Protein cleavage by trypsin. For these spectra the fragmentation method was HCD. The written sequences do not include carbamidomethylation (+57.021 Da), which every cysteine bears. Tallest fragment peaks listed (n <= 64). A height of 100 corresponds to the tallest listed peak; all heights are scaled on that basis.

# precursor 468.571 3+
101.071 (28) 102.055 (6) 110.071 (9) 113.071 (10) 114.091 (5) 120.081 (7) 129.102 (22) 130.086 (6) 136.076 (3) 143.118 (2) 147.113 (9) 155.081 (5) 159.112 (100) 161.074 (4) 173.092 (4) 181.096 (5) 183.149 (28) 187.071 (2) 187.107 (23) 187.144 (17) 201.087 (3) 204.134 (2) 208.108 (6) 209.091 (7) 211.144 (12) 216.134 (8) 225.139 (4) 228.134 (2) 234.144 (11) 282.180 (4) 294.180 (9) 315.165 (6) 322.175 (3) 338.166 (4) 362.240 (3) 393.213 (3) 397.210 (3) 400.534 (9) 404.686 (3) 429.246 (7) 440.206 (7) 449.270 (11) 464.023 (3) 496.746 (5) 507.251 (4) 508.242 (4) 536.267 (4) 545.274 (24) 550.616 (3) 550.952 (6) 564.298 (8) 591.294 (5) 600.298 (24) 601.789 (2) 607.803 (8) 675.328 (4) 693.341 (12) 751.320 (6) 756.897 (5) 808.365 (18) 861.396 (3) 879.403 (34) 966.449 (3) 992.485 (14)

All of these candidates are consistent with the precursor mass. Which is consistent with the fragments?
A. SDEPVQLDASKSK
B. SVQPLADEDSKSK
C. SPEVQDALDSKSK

B fits best. b and y ions with a match: 5 for A, 16 for B and 6 for C.

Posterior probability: 99%
Ion assignments:
Q immonium 101.071
E immonium 102.055
y1-H2O 129.102
y1-NH3 130.086
y1 147.113
a2 159.112
internal PL-CO 183.149
internal AD 187.071
b2 187.107
internal PL 211.144
y2-H2O 216.134
y4++ 225.139
internal VQ 228.134
y2 234.144
internal PLA 282.180
b3 315.165
y6-H2O++ 338.166
y3 362.240
internal PLAD 397.210
y7++ 404.686
y8++ 440.206
y4 449.270
y9++ 496.746
y10-H2O++ 536.267
y10++ 545.274
y5 564.298
y11-H2O++ 600.298
y6-H2O 675.328
y6 693.341
y7 808.365
y8-H2O 861.396
y8 879.403
y9 992.485